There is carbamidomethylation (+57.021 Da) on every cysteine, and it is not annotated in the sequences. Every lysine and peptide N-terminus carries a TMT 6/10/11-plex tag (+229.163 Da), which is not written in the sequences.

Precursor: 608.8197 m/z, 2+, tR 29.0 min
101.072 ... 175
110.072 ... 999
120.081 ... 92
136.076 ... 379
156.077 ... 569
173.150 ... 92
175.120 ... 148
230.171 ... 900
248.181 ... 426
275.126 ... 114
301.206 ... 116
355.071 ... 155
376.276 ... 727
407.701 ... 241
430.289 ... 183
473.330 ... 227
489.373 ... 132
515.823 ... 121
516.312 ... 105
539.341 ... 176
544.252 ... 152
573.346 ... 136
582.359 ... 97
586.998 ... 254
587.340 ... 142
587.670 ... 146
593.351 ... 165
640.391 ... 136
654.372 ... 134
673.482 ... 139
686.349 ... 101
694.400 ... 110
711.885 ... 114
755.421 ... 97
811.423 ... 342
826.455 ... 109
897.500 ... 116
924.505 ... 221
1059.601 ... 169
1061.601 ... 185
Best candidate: AFYAELHH (0.95)
Modifications: only the fixed ones
Monoisotopic mass: 1215.6239 Da
Matched intensity: 41%
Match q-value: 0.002
Measured neutral mass: 1215.625 Da
Specificity: one end was not made by the enzyme
Fragment matches:
- 110.072: imm. H
- 230.171: intact tag
- 156.077: y1
- 136.076: imm. Y
- 811.423: b5
- 924.505: b6
- 301.206: b1
- 275.126: y2-H2O
- 120.081: imm. F

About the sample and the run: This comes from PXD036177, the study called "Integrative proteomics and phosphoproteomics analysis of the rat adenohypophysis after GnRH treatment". Species: Rattus norvegicus. Sample details: material: adenohypophysis; multiplexed conditions: negative control and GnRH (gonadorelin) treated. Peptides were produced with trypsin as the protease. How were the spectra acquired? On Q Exactive HF, using HCD.